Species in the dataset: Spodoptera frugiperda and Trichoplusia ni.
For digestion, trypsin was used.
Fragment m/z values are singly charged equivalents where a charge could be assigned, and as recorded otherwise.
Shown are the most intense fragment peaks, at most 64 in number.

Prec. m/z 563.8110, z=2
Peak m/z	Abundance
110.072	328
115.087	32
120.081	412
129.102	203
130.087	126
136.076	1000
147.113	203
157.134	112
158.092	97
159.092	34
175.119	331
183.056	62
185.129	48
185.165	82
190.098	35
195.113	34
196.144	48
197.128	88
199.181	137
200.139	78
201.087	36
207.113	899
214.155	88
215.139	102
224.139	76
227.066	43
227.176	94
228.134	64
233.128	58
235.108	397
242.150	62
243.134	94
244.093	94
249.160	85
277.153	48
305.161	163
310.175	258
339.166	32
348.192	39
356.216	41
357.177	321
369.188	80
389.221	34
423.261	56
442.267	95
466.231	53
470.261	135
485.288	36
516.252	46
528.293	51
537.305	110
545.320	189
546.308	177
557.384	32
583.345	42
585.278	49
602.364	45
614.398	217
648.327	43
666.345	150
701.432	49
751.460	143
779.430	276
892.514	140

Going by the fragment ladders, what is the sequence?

With a charge of 2+, the precursor at m/z 563.8110 amounts to 1125.607 Da as a neutral molecule.

y ladder (C-terminus first), start = water + proton (19.018):
y1 147.113: +128.095 = K
y2 310.175: +163.062 = Y
y3 423.261: +113.086 = L/I
y4 537.305: +114.044 = N
y5 666.345: +129.040 = E
y6 779.430: +113.085 = L/I
y7 892.514: +113.084 = L/I
End of the y ladder to MH+: 234.10 = a gap consistent with A + Y, or F + S, or H + P

From the N-terminus, the b series, with one proton (1.007) as its origin:
b2 235.108: +234.101 = a gap consistent with A + Y, or F + S, or H + P
b3 348.192: +113.084 = L/I

What the steps support is [234.101 Da]LLENLYK; they leave the rest open. Each L may be isoleucine.

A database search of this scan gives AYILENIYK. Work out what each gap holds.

AY accounts for the 234.101 gap (calc. 234.100).
The whole peptide comes to 1125.607 Da, against 1125.607 measured.

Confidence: high
Fragment matches: y1 (147.11); y2 (310.18); y3 (423.26); y4 (537.31); y5 (666.35); y6 (779.43); y7 (892.51); y8^2 (528.29); b2 (235.11); b3 (348.19); y1-18 (129.10); y1-17 (130.09); a2 (207.11); IL-28 internal (199.18); NI-28 internal (200.14); LE-28 internal (215.14); IL internal (227.18); NI internal (228.13); LE internal (243.13); EN internal (244.09); YI-28 internal (249.16); YI internal (277.15); LEN-18 internal (339.17); ILE internal (356.22); LEN internal (357.18); ILEN internal (470.26); imm. Y (136.08)